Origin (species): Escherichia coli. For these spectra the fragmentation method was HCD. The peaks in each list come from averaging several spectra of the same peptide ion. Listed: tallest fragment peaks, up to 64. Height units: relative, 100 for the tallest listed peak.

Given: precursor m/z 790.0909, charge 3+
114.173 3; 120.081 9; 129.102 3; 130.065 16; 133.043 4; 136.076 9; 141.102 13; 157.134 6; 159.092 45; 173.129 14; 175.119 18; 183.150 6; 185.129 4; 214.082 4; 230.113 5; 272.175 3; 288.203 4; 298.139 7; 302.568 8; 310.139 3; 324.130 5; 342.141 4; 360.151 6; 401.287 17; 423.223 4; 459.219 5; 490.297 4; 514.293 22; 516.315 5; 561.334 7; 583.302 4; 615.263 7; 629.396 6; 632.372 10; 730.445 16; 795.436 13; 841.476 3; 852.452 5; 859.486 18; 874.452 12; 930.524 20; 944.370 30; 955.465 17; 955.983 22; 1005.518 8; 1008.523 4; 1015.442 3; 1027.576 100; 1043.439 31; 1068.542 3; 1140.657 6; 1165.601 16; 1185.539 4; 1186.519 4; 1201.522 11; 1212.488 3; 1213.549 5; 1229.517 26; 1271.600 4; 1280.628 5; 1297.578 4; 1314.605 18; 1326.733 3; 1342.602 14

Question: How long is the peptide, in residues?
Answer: The peptide is 22 residues long.

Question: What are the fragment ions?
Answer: 175.119 -> y1 +R, 288.203 -> y2 +L, 490.297 -> y4 +TT, 561.334 -> y5 +A, 632.372 -> y6 +A, 795.436 -> y7 +Y, 955.465 -> y8 +C[+57.0215], 1068.542 -> y9 +L, 1165.601 -> y10 +P, 583.302 -> y10(2+), 1280.628 -> y11 +D, 1008.523 -> y18(2+), 185.129 -> b2 +AL, 157.134 -> a2, 133.043 -> imm C(cam), 136.076 -> imm Y

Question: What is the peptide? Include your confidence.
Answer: ALPAPPDLSLLDPLC[+57.0215]YAATTLR - secure